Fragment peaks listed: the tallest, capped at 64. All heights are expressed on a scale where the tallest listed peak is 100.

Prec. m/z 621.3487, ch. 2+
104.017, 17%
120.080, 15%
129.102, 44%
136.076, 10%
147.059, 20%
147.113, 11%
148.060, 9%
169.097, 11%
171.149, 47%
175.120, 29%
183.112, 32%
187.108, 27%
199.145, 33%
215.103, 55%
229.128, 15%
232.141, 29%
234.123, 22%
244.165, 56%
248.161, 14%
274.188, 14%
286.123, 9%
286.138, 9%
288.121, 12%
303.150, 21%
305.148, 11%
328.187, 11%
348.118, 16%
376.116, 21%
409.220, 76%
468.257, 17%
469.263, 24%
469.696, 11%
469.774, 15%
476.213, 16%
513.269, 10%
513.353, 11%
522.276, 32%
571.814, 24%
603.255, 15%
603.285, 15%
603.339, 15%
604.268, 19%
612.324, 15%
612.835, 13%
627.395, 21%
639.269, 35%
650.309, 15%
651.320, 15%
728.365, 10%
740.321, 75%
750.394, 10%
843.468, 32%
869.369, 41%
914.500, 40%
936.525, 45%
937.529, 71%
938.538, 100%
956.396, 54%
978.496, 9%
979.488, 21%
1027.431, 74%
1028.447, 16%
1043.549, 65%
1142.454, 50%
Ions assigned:
- 129.102: y1-H2O+
- 147.113: y1+
- 171.149: a2+
- 199.145: b2+
- 288.121: internal-EAS
- 328.187: b3+
- 513.269: y9-H2O++
- 513.353: y4+
- 522.276: y9++
- 571.814: y10++
- 612.835: parent-NH3++
- 627.395: y5+
- 843.468: y7+
- 914.500: y8+
- 1043.549: y9+
Candidate: VVEASENPIRK (confidence 99%)
Modified residues: none
Precursor mass error: +4.3 ppm
Bond coverage: 7 of 10
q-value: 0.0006
Species: Cellulophaga lytica
Neutral mass: 1240.683 Da
Order not fixed by the main ion series: S5-E6, P8-R10

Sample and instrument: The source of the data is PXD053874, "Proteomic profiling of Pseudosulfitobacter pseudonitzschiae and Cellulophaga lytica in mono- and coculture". The study's record names Cellulophaga lytica and Pseudosulfitobacter pseudonitzschiae. Proteolysis was carried out with trypsin. Instrument used: Orbitrap Exploris 480. Fragmentation used: HCD.